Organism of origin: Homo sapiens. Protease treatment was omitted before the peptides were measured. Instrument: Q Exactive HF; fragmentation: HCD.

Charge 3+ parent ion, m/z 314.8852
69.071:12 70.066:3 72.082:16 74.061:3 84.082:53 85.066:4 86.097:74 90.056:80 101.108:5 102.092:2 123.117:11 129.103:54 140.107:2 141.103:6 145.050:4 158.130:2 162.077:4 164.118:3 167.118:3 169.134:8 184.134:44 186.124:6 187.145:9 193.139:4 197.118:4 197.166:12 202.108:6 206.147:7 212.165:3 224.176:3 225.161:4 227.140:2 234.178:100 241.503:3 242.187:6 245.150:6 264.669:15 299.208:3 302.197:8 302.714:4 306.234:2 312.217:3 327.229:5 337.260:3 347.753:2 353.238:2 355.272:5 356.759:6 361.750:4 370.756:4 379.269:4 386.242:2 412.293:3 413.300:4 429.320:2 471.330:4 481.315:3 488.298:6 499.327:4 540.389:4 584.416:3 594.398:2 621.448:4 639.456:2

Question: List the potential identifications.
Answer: KLLGKVTIA (confidence 0.99)

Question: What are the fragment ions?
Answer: imm(V) (72.082); imm(T) (74.061); imm(K-NH3) (84.082); imm(L/I) (86.097); y1 (90.056); a1 (101.108); b3-H2O++ (169.134); b2-H2O (224.176); b2-NH3 (225.161); b2 (242.187); internal-LGK (299.208); b3-H2O (337.260); b3 (355.272); b7-H2O++ (361.750); b7++ (370.756); internal-GKVT (386.242); b4 (412.293); b5 (540.389); b6-H2O (621.448); b6 (639.456)

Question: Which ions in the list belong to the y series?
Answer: y1.

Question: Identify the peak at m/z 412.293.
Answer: m/z 412.293 represents b4, namely the first 4 residues (KLLG), charge 1+.